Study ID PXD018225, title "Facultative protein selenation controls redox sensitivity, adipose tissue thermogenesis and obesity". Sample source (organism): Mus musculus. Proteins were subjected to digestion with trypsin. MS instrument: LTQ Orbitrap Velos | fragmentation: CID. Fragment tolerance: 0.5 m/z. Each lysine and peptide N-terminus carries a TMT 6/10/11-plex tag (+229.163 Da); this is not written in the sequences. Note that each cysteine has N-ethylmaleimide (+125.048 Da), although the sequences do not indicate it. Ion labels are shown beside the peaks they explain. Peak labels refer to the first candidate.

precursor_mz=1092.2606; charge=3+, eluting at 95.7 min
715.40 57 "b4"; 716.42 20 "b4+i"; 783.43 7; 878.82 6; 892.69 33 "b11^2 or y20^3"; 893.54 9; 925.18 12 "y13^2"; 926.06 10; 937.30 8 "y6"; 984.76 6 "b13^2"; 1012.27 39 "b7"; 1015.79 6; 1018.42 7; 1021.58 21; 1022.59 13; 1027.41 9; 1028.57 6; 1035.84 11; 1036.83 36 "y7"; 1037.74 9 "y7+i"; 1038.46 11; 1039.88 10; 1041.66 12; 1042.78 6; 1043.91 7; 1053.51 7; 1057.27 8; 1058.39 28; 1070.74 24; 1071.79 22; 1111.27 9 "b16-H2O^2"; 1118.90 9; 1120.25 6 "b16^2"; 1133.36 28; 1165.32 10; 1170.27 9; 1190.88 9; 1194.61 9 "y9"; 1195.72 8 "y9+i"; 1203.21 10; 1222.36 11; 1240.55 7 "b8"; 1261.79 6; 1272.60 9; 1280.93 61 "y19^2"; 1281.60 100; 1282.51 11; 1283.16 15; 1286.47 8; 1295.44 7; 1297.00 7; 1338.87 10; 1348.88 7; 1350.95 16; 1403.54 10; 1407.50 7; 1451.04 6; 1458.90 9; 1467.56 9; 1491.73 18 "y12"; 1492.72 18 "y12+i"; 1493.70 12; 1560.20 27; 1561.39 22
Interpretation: IQEDPSLCGEKPSISAVTMELSK
Confidence in the match: high
Other contenders: n/a
PTMs: only the fixed ones
Formula: C134[13C]12H243N30[15N]3O46S2
Monoisotopic mass: 3273.7445 Da
Error: +4.7 ppm
Explained intensity: 36%
Backbone bonds with an ion: 9 of 22
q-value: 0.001
Protein match: COMM domain-containing protein 9 (Commd9, Q8K2Q0)
Position in protein: 153-175
Taxon: Mus musculus
Neutral mass: 3273.760 Da